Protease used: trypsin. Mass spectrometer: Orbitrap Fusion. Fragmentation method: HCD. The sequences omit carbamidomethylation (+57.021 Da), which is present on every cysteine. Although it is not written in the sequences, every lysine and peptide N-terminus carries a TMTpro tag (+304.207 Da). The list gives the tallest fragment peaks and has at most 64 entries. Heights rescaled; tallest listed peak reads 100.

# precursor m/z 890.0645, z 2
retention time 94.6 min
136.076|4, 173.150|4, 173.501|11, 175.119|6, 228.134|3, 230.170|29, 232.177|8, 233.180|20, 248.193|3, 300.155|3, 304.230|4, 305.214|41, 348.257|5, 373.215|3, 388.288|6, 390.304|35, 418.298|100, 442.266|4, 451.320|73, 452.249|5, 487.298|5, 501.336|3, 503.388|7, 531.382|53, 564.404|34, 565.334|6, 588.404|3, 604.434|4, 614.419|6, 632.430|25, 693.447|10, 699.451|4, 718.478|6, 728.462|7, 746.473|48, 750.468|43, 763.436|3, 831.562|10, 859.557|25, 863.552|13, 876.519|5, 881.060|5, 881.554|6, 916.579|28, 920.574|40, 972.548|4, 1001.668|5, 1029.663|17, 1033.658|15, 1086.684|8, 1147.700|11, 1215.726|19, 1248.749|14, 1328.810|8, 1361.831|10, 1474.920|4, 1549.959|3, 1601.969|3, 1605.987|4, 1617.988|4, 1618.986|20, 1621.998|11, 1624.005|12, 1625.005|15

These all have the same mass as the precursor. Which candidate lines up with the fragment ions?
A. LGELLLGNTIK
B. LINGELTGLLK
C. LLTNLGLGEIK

Answer: C

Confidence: 0.99
Fragment ions: internal-NL at 228.134; internal-LGE at 300.155; tag ion at 305.214; a1 at 390.304; b1 at 418.298; internal-LTNL at 442.266; y1 at 451.320; a2 at 503.388; b2 at 531.382; y2 at 564.404; a3 at 604.434; b3-H2O at 614.419; b3 at 632.430; y3 at 693.447; a4 at 718.478; b4-H2O at 728.462; b4 at 746.473; y4 at 750.468; a5 at 831.562; b5 at 859.557; y5 at 863.552; precursor-H2O^2 at 881.060; precursor-NH3^2 at 881.554; b6 at 916.579; y6 at 920.574; a7 at 1001.668; b7 at 1029.663; y7 at 1033.658; b8 at 1086.684; y8 at 1147.700; b9 at 1215.726; y9 at 1248.749; b10 at 1328.810; y10 at 1361.831